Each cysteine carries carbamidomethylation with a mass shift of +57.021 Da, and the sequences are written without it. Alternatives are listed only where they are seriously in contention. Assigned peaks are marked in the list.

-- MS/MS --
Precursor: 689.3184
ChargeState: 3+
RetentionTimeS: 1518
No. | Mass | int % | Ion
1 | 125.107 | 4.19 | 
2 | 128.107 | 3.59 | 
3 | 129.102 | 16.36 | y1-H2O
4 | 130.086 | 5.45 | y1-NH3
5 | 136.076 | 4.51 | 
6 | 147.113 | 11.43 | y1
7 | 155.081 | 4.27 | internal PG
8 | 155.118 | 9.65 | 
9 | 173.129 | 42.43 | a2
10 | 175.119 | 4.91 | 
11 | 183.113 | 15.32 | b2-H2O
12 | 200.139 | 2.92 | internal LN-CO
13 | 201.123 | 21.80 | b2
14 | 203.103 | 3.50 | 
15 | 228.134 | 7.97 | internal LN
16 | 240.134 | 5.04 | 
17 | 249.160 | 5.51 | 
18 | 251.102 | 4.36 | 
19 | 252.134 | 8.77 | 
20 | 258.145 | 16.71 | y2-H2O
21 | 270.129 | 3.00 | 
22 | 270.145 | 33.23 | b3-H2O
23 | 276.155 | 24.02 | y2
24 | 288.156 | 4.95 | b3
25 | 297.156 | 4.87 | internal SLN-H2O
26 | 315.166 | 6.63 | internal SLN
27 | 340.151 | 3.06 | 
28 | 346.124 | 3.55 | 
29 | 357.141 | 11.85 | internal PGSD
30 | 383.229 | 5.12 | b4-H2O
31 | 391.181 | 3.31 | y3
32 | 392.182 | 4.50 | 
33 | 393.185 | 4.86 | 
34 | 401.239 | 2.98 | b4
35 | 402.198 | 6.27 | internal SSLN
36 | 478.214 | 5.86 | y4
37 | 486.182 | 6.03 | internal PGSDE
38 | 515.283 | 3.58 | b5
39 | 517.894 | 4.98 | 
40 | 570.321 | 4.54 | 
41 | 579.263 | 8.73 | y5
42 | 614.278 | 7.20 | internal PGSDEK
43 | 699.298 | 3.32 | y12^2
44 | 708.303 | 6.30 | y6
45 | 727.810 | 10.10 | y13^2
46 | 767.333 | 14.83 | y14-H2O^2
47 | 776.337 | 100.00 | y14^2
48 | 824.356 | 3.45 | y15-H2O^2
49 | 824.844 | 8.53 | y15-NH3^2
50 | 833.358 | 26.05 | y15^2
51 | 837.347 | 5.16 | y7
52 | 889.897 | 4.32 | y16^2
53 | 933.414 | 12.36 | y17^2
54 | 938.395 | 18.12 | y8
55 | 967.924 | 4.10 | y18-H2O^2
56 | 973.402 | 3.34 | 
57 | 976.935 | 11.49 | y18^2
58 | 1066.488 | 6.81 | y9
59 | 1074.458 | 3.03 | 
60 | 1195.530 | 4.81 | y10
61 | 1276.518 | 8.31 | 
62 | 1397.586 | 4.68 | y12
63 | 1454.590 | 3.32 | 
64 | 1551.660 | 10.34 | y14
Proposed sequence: LSSLNPGSDEKTEETSDEK
Confidence: 99%
Calculated mass: 2064.9335 Da
Mass error: -0.1 ppm
Share of listed intensity explained: 84%
Cleavages seen: 17 of 18
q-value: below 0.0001
Measured neutral mass: 2064.933 Da

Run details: Recorded for this sample: organism: Arabidopsis thaliana; strain: Col-0; material: purified chloroplasts from rosette leaves; time: about 9 weeks after sowing; medium: potting mix, short day (10 h light); extract: PreOmics iST lysis, S-trap tryptic digest. Enzyme: trypsin. Which instrument and fragmentation? Q Exactive HF and HCD.